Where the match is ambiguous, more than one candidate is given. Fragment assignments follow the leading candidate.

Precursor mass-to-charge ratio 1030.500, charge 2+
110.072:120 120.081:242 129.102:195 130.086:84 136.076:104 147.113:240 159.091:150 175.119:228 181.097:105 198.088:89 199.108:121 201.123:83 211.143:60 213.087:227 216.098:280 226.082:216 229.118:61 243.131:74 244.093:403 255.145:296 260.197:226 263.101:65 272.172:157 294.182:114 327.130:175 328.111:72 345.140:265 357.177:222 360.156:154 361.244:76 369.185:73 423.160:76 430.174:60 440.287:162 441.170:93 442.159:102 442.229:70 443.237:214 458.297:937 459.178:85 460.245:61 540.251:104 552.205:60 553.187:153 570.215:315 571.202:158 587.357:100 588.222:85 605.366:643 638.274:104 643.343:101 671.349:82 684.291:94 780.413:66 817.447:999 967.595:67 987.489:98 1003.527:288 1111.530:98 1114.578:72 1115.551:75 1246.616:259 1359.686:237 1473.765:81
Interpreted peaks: 147.113 [y(1)]; 260.197 [y(2)]; 361.244 [y(3)]; 458.297 [y(4)]; 605.366 [y(5)]; 817.447 [y(7)]; 1003.527 [y(8)]; 1246.616 [y(10)]; 1359.686 [y(11)]; 244.093 [b(2)]; 345.140 [b(3)]; 588.222 [b(5)]; 129.102 [y(1)-H2O]; 130.086 [y(1)-NH3]; 440.287 [y(4)-H2O]; 587.357 [y(5)-H2O]; 671.349 [y(11)-H2O++]; 226.082 [b(2)-H2O]; 327.130 [b(3)-H2O]; 328.111 [b(3)-NH3]; 441.170 [b(4)-H2O]; 442.159 [b(4)-NH3]; 570.215 [b(5)-H2O]; 571.202 [b(5)-NH3]; 216.098 [a(2)]; 181.097 [internal PT-H2O]; 199.108 [internal PT]; 201.123 [internal LD-CO]; 213.087 [internal PD]; 229.118 [internal LD]; 263.101 [internal DF]; 357.177 [internal NEL]; 360.156 [internal PDF]; 430.174 [internal DQW]; 120.081 [immonium F]; 159.091 [immonium W]
What it could be:
#1 ENTNELLDQWPDFPTLK, near certain, 99%
Modifications: none
Formula: C93H138N22O31
Intensity explained: 73%
Stretches of unproven order: E1-N2, N4-E5, D8-Q9, P11-D12

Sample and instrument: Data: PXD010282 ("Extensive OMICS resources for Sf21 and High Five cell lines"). Species listed for the study: Spodoptera frugiperda and Trichoplusia ni. The sample: strain: Sf21; material: cells; extract: tryptic peptides, high pH reversed-phase prefractionated; method: MaxQuant Andromeda peak list, HCD FTMS. The protein sample was treated with trypsin for digestion. Charge deconvolution was applied to those fragments whose charge was readable.